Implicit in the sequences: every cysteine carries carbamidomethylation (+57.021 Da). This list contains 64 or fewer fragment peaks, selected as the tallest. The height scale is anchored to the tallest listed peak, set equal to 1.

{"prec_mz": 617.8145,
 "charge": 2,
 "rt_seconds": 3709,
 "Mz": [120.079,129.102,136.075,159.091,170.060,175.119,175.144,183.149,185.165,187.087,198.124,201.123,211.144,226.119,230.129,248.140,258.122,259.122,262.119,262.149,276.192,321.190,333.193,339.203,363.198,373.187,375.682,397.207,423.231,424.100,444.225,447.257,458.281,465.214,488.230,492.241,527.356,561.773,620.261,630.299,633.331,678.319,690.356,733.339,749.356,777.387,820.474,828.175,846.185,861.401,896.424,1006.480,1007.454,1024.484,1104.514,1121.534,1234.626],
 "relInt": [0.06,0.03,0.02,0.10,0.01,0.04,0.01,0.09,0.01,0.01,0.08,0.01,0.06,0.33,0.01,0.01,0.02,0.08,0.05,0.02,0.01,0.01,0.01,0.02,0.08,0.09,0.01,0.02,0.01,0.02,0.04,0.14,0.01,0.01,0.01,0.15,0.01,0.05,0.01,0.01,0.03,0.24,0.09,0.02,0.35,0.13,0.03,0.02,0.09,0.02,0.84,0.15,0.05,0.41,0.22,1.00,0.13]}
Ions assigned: [(175.119, "y_1 +R"), (262.149, "y_2 +S"), (363.198, "y_3 +T"), (492.241, "y_4 +E"), (678.319, "y_5 +W"), (749.356, "y_6 +A"), (896.424, "y_7 +F"), (1024.484, "y_8 +Q"), (1121.534, "y_9 +P"), (211.144, "b_2 +IP"), (339.203, "b_3 +Q"), (1006.480, "y_8-H2O"), (1007.454, "y_8-NH3"), (1104.514, "y_9-NH3"), (321.190, "b_3-H2O"), (183.149, "a_2"), (1234.626, "precursor"), (198.124, "int. PQ-CO"), (226.119, "int. PQ"), (230.129, "int. AW-CO"), (258.122, "int. AW"), (373.187, "int. PQF"), (444.225, "int. PQFA"), (630.299, "int. PQFAW"), (120.079, "immonium F"), (159.091, "immonium W")]
Putative peptide: IPQFAWETSR
Probability correct: 99%
Lower-ranked matches: n/a
Modified residues: none
Theoretical neutral mass: 1233.6142 Da
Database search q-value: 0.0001
Residues whose order the peaks leave open: none

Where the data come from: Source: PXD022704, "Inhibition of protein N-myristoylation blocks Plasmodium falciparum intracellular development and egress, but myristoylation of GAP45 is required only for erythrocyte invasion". The analysed material came from Plasmodium falciparum 3D7. Sample conditions: strain: 3D7; material: schizont-stage parasites (saponin-lysed infected erythrocytes); treatment: vehicle (DMSO); time: 11 hours labelling, 34 to 45 hours post-invasion; medium: RPMI 1640 with Albumax II; extract: YnMyr-labelled proteins, neutravidin enriched. Peptides were generated by digestion with trypsin. Instrument = Q Exactive.